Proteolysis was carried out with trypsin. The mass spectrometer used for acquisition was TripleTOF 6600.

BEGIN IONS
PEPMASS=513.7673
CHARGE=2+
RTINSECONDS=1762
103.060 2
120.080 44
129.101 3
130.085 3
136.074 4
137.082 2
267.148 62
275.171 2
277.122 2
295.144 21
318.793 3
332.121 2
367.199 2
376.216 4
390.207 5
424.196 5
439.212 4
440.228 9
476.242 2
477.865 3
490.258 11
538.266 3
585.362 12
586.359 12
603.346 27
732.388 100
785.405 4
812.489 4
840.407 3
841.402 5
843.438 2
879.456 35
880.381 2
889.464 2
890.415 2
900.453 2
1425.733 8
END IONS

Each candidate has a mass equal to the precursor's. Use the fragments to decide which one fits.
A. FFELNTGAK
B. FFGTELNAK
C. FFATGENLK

Selected: A, FFELNTGAK. For the b and y ions, the match counts are 8 for A, 4 for B and 4 for C.

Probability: 0.99
Matched peaks:
120.080  imm(F)
129.101  y1-H2O+
130.085  y1-NH3+
267.148  a2+
275.171  y3+
295.144  b2+
376.216  y4+
440.228  y8++
490.258  y5+
603.346  y6+
732.388  y7+
879.456  y8+